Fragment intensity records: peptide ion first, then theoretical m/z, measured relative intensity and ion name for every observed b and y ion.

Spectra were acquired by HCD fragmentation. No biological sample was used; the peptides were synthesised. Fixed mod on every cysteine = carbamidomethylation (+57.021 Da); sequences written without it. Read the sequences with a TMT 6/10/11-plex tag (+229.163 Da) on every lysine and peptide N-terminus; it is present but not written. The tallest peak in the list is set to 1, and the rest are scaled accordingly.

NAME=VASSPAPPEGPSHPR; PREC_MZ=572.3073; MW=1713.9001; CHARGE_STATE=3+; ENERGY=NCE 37
Product m/z	int	Ion
175.119	0.050	y1
272.172	0.120	y2
297.161	0.030	y5 2+
325.672	0.050	y6 2+
329.239	0.130	b1
390.193	0.020	y7 2+
400.276	0.130	b2
409.231	0.040	y3
438.720	0.510	y8 2+
487.246	1.000	y9 2+
487.308	0.120	b3
496.263	0.030	y4
574.340	0.790	b4
593.315	0.130	y5
650.337	0.500	y6
671.393	0.050	b5
742.430	0.940	b6
779.379	0.240	y7
876.432	0.920	y8
973.485	0.330	y9
1044.522	0.030	y10
END

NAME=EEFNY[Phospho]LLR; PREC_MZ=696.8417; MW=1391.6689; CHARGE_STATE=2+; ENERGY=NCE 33
Product m/z	int	Ion
175.119	1.000	y1
288.203	0.110	y2
359.213	0.340	b1
401.287	0.060	y3
488.255	0.290	b2
635.324	0.100	b3
644.317	0.050	y4
749.367	0.250	b4
758.360	0.060	y5
905.428	0.170	y6
992.396	0.220	b5
1034.471	0.100	y7
1105.480	0.240	b6
1218.565	0.210	b7
END

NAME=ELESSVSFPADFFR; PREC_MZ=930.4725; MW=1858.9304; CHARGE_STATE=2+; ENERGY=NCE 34
Product m/z	int	Ion
175.119	0.270	y1
322.187	0.060	y2
359.213	0.540	b1
469.256	1.000	y3
472.297	0.230	b2
584.283	0.040	y4
601.339	0.340	b3
655.320	0.010	y5
688.371	0.120	b4
752.373	0.210	y6
775.404	0.190	b5
874.472	0.180	b6
899.441	0.080	y7
961.504	0.210	b7
986.473	0.140	y8
1085.542	0.050	y9
1108.572	0.120	b8
1172.573	0.060	y10
1259.605	0.120	y11
1388.648	0.060	y12
1391.689	0.090	b11
1501.732	0.060	y13
END

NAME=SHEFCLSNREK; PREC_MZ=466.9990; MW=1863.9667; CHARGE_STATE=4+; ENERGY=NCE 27
Product m/z	int	Ion
227.634	0.220	b2 2+
292.156	0.590	b3 2+
317.202	0.040	b1
331.213	0.010	y3 2+
365.690	0.240	b4 2+
376.276	0.070	y1
379.208	0.060	y7 3+
388.235	0.050	y4 2+
428.231	0.080	y8 3+
431.751	0.410	y5 2+
445.705	0.180	b5 2+
454.261	0.490	b2
471.245	0.030	y9 3+
488.293	0.630	y6 2+
497.240	0.020	b10 3+
502.247	0.020	b6 2+
505.318	0.040	y2
516.931	0.010	y10 3+
568.308	1.000	y7 2+
583.304	0.180	b3
641.842	0.630	y8 2+
706.364	0.180	y9 2+
730.372	0.030	b4
END

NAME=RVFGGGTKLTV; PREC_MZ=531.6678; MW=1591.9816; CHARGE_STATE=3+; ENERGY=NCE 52
Product m/z	int	Ion
118.086	0.300	y1
193.639	0.870	b1 2+
219.134	0.750	y2
243.174	0.070	b2 2+
316.708	0.050	b3 2+
373.729	0.110	b5 2+
386.271	0.990	b1
402.240	0.190	b6 2+
452.764	0.260	b7 2+
485.340	0.100	b2
631.393	0.100	b8 2+
632.408	0.090	b3
689.430	0.100	b4
746.451	0.240	b5
803.473	0.230	b6
904.520	1.000	b7
END

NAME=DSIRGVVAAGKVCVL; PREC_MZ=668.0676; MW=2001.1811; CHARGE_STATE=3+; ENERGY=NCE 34
Product m/z	int	Ion
132.102	0.205	y1
231.170	0.256	y2
345.197	1.000	b1
351.211	0.385	b4 2+
379.722	0.231	b5 2+
391.201	0.103	y3
429.256	0.179	b6 2+
432.229	0.179	b2
478.790	0.179	b7 2+
490.269	0.038	y4
545.313	0.179	b3
549.827	0.090	b9 2+
578.338	0.077	b10 2+
701.414	0.064	b4
729.445	0.192	y12 2+
756.967	0.115	b11 2+
829.503	0.256	y14 2+
857.504	0.128	b6
904.549	0.192	y6
975.586	0.154	y7
1046.623	0.154	y8
1155.668	0.064	b10
END

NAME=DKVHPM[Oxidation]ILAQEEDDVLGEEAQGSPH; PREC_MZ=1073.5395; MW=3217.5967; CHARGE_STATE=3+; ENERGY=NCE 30
Product m/z	int	Ion
156.077	0.390	y1
253.130	1.000	y2
340.162	0.120	y3
345.197	0.140	b1
397.183	0.200	y4
469.795	0.520	b4 2+
518.321	0.090	b5 2+
525.242	0.140	y5
591.839	0.220	b6 2+
596.279	0.180	y6
648.381	0.400	b7 2+
704.923	0.500	b8 2+
725.321	0.120	y7
740.442	0.320	b9 2+
801.523	0.150	b3
804.471	0.360	b10 2+
854.364	0.090	y8
868.992	0.120	b11 2+
911.385	0.320	y9
933.513	0.120	b12 2+
938.582	0.710	b4
1024.469	0.220	y10
1048.540	0.500	b14 2+
1098.075	0.310	b15 2+
1123.538	0.150	y11
1141.018	0.100	y21 2+
1154.617	0.240	b16 2+
1247.649	0.110	b18 2+
1353.592	0.140	y13
1411.718	0.170	b21 2+
END

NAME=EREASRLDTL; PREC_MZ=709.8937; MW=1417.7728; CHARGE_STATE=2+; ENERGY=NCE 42
Product m/z	int	Ion
132.102	0.052	y1
233.150	0.104	y2
348.177	0.010	y3
359.213	0.135	b1
479.767	0.260	b6 2+
515.314	0.083	b2
530.791	0.073	y9 2+
536.309	0.156	b7 2+
593.823	1.000	b8 2+
617.362	0.031	y5
644.357	0.188	b3
704.394	0.031	y6
715.394	0.021	b4
775.431	0.083	y7
802.426	0.062	b5
904.473	0.062	y8
END

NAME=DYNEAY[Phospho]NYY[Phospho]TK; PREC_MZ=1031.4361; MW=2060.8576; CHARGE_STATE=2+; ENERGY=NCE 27
Product m/z	int	Ion
345.197	1.000	b1
376.276	0.890	y1
477.323	0.520	y2
508.260	0.470	b2
622.303	0.460	b3
720.353	0.290	y3
751.346	0.560	b4
822.383	0.330	b5
883.416	0.270	y4
997.459	0.350	y5
1065.413	0.260	b6
1179.456	0.180	b7
1240.489	0.240	y6
1311.526	0.340	y7
1342.519	0.190	b8
1554.612	0.200	y9
1585.549	0.100	b9
1717.675	0.280	y10
END

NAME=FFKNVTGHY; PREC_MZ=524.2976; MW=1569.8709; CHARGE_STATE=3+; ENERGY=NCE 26
Product m/z	int	Ion
182.081	0.008	y1
319.140	0.012	y2
376.162	0.005	y3
441.286	0.003	b3 2+
477.209	0.005	y4
498.308	0.009	b4 2+
524.293	1.000	y7 2+
547.842	0.018	b5 2+
598.366	0.034	b6 2+
626.876	0.154	b7 2+
695.406	0.026	b8 2+
END

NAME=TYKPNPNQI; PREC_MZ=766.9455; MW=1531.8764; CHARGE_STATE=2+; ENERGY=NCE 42
Product m/z	int	Ion
132.102	0.020	y1
260.160	0.080	y2
331.218	0.420	b1
374.203	0.050	y3
471.256	0.230	y4
474.800	0.060	b4 2+
494.281	0.370	b2
531.821	1.000	b5 2+
580.347	0.100	b6 2+
637.369	0.440	b7 2+
682.352	0.090	y6
701.398	0.060	b8 2+
851.539	0.240	b3
1039.610	0.020	y7
1062.635	0.170	b5
END

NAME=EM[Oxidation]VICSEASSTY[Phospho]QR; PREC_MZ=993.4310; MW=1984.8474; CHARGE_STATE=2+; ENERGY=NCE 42
Product m/z	int	Ion
175.119	0.660	y1
303.178	0.110	y2
359.213	1.000	b1
506.248	0.230	b2
546.207	0.120	y3
605.317	0.170	b3
647.255	0.100	y4
718.401	0.080	b4
734.287	0.150	y5
821.319	0.160	y6
878.431	0.110	b5
892.356	0.240	y7
1021.399	0.060	y8
1108.431	0.130	y9
1268.461	0.080	y10
1381.545	0.100	y11
1480.614	0.050	y12
END

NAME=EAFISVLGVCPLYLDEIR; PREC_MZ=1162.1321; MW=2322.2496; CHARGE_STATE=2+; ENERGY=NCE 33
Product m/z	int	Ion
175.119	0.290	y1
288.203	0.410	y2
359.213	0.500	b1
417.246	0.590	y3
430.250	0.560	b2
532.273	0.100	y4
577.318	1.000	b3
645.357	0.110	y5
690.402	0.830	b4
777.434	0.620	b5
808.420	0.090	y6
876.503	0.540	b6
921.504	0.020	y7
989.587	0.610	b7
1018.557	0.290	y8
1046.608	0.310	b8
1145.677	0.350	b9
1178.587	0.370	y9
1277.656	0.120	y10
1305.707	0.160	b10
1334.677	0.610	y11
1447.761	0.350	y12
1515.844	0.020	b12
1546.830	0.090	y13
1633.862	0.290	y14
1678.908	0.020	b13
1746.946	0.080	y15
1894.014	0.040	y16
1907.019	0.020	b15
1965.051	0.030	y17
END